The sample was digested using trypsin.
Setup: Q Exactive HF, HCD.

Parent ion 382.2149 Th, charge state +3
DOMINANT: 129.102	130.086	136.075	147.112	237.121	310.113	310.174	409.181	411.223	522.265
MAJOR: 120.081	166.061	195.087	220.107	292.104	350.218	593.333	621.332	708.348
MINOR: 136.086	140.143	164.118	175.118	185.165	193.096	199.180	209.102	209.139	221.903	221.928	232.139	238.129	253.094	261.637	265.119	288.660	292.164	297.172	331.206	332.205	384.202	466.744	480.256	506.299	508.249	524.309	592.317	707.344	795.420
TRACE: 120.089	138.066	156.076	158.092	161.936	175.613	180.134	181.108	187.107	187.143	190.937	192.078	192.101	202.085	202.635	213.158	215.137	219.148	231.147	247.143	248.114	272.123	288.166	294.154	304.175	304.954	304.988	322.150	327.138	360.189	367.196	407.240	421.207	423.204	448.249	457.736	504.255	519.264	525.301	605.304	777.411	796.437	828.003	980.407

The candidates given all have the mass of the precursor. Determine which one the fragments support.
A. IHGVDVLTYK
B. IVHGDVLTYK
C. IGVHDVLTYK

Chosen: B (IVHGDVLTYK). b and y ions with a match: 8 for A, 13 for B and 8 for C.

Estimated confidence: 99%
Assignments:
m/z 147.112: y1
m/z 310.174: y2
m/z 411.223: y3
m/z 524.309: y4
m/z 795.420: y7
m/z 466.744: y8++
m/z 213.158: b2
m/z 350.218: b3
m/z 175.613: b3++
m/z 407.240: b4
m/z 522.265: b5
m/z 261.637: b5++
m/z 621.332: b6
m/z 129.102: y1-H2O
m/z 130.086: y1-NH3
m/z 292.164: y2-H2O
m/z 506.299: y4-H2O
m/z 777.411: y7-H2O
m/z 457.736: y8-H2O++
m/z 332.205: b3-H2O
m/z 504.255: b5-H2O
m/z 185.165: a2
m/z 187.143: int. LT-CO
m/z 195.087: int. HG
m/z 215.137: int. LT
m/z 237.121: int. TY-CO
m/z 265.119: int. TY
m/z 272.123: int. GDV
m/z 294.154: int. VHG
m/z 310.113: int. HGD
m/z 409.181: int. VHGD
m/z 136.075: imm Y